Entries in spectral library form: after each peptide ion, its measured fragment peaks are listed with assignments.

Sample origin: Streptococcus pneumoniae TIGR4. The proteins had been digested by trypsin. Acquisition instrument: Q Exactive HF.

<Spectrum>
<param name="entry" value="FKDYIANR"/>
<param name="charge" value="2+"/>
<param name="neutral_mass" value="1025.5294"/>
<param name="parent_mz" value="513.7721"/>
<Mz>72.35 84.08 86.10 120.11 129.10 136.08 149.04 159.64 175.12 226.12 272.13 276.17 279.05 360.20 391.19 395.40 440.24 473.28 474.26 636.34 751.37 910.85</Mz>
<height>32 329 88 236 1000 68 34 38 128 63 57 60 91 96 42 46 55 109 46 244 291 39</height>
<ion>"" "" "immonium L/I" "" "" "immonium Y" "" "" "y(1)" "" "y(2)-NH3" "b(2)" "" "y(3)" "b(3)" "" "y(7)++" "y(4)" "" "y(5)" "y(6)" ""</ion>
</Spectrum>
Match confidence: confident

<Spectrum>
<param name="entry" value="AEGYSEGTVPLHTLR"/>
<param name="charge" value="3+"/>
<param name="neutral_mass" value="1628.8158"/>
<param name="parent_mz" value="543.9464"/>
<Mz>119.05 136.08 155.08 159.08 171.08 173.09 175.12 183.15 187.07 189.09 193.10 199.07 201.09 217.08 221.09 223.11 239.11 240.14 252.09 256.09 258.11 263.66 270.11 274.10 288.20 290.11 308.12 320.20 341.19 348.20 357.14 368.73 375.16 389.25 393.18 428.22 456.21 526.31 639.40 640.39 718.46 719.42 736.45 835.52 936.55 937.54 993.58 995.62 1122.64 1209.67</Mz>
<height>21 356 161 25 24 511 70 51 28 64 245 42 281 118 95 26 25 34 23 28 141 50 45 48 29 45 31 35 19 30 93 125 63 95 59 30 31 131 78 23 22 45 1000 89 60 20 192 29 29 51</height>
<ion>"" "immonium Y" "" "internal GT" "" "a(2)" "y(1)" "" "internal EG" "internal SE-CO" "internal GY-CO" "internal SE-H2O" "b(2)" "internal SE" "internal GY" "" "internal HT" "" "" "" "b(3)" "y(4)++" "" "" "y(2)" "internal GYS-H2O" "internal GYS" "y(5)++" "" "internal PLH" "" "y(6)++" "" "y(3)" "" "" "" "y(4)" "y(5)" "" "" "y(6)-NH3" "y(6)" "y(7)" "y(8)" "" "y(9)" "" "y(10)" "y(11)"</ion>
</Spectrum>
Match confidence: confident

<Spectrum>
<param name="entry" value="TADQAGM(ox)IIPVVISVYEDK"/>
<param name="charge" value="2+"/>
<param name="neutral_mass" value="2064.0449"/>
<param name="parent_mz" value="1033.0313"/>
<Mz>145.10 173.09 197.13 244.09 262.14 288.12 296.20 305.15 315.13 318.15 373.17 381.26 408.14 409.28 416.18 464.29 501.20 554.25 555.26 577.37 595.38 673.26 674.25 691.28 740.35 853.43 952.48 1148.63 1149.61 1261.70 1262.67 1374.73</Mz>
<height>145 208 143 130 180 153 325 99 94 77 115 89 92 243 99 82 87 274 106 145 90 101 94 103 469 291 117 1000 480 207 108 126</height>
<ion>"a(2)" "b(2)" "internal PV" "" "y(2)" "b(3)" "internal PVV" "" "" "" "y(3)-H2O" "" "internal YED" "internal IPVV" "b(4)" "" "" "y(4)" "" "" "" "b(7)-H2O" "b(7)-NH3" "b(7)" "y(6)" "y(7)" "y(8)" "y(10)" "" "y(11)" "" ""</ion>
</Spectrum>
Match confidence: confident